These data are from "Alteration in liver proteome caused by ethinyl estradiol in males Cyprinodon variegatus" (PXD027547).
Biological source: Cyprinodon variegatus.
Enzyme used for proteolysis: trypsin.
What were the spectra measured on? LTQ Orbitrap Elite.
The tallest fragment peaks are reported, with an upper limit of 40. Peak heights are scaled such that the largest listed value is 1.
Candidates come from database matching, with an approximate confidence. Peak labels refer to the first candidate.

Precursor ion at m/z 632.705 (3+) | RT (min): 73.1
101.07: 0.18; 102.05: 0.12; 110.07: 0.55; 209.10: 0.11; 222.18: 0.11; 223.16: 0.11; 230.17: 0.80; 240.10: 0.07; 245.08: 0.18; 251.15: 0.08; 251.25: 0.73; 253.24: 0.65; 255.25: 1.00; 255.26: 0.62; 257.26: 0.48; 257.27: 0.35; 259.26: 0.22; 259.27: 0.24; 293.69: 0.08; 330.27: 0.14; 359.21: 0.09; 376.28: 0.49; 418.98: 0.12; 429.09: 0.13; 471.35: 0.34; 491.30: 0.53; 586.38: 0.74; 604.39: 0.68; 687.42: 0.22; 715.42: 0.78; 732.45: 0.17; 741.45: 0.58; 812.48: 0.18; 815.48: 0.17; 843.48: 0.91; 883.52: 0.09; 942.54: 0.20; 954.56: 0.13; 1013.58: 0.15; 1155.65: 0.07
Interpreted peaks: Q immonium = 101.07; E immonium = 102.05; H immonium = 110.07; int. AH = 209.10; int. HL-CO = 223.16; whole tag = 230.17; int. DE = 245.08; int. HL = 251.15; b3++ = 293.69; a1+ = 330.27; y1+ = 376.28; b2+ = 471.35; y2+ = 491.30; b3+ = 586.38; y3+ = 604.39; a4+ = 687.42; b4+ = 715.42; y4+ = 741.45; y5+ = 812.48; a5+ = 815.48; b5+ = 843.48; y6+ = 883.52; b6+ = 942.54; y7+ = 954.56; b7+ = 1013.58; b9+ = 1155.65
Ranked matches: {"K(tmt)LDEQVAAAHLDK(tmt)": "probable"}
Modifications: a TMT 6/10/11-plex tag on K1 and a TMT 6/10/11-plex tag on K13 | Formula: C78[13C]8H144N20[15N]2O25 | Share of listed intensity explained: 63% | Backbone bonds with an ion: 11 of 12 | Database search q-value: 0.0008 | From protein: adenosylhomocysteinase (A0A3Q2DK66) | Location: 390-402 | Taxon: Cyprinodon variegatus | Neutral mass: 1895.093 Da | Stretches of unproven order: K1-L2